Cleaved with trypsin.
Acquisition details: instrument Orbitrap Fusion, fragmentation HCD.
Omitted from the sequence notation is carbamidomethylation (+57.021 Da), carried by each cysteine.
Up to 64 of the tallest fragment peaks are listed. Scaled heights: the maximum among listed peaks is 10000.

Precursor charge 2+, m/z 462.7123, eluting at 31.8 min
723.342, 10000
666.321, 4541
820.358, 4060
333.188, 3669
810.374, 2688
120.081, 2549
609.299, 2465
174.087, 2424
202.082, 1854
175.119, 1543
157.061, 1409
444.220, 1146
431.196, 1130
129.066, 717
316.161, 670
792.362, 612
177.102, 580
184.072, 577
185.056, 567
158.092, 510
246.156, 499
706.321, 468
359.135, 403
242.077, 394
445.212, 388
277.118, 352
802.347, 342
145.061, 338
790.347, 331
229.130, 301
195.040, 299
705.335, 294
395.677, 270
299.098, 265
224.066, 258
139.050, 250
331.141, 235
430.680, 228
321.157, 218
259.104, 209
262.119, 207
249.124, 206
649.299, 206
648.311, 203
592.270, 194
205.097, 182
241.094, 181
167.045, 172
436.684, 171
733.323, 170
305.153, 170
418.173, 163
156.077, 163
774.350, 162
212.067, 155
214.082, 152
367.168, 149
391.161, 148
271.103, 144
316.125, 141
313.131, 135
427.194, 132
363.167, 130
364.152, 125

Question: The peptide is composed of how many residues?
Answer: The peptide is 9 residues long.

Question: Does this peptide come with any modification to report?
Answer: No, there is none to report.

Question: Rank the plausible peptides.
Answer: NSGGFESAR
Reliability: 0.99
Lower-ranked matches: n/a

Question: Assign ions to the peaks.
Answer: 120.081 imm. F | 145.061 internal SG | 158.092 y1-NH3 | 174.087 a2 | 175.119 y1 | 177.102 internal GF-CO | 184.072 b2-H2O | 185.056 b2-NH3 | 202.082 b2 | 205.097 internal GF | 229.130 y2-NH3 | 241.094 b3-H2O | 242.077 b3-NH3 | 246.156 y2 | 249.124 internal FE-CO | 259.104 b3 | 262.119 internal GGF | 277.118 internal FE | 299.098 b4-NH3 | 305.153 y5 2+ | 316.125 b4 | 316.161 y3-NH3 | 333.188 y3 | 364.152 internal FES | 391.161 internal GGFE | 444.220 y4-H2O | 592.270 y5-NH3 | 609.299 y5 | 648.311 y6-H2O | 649.299 y6-NH3 | 666.321 y6 | 705.335 y7-H2O | 706.321 y7-NH3 | 723.342 y7 | 792.362 y8-H2O | 810.374 y8

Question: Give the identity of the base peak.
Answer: The signal at m/z 723.342 is annotated y7: the last 7 residues (GGFESAR), charge 1+.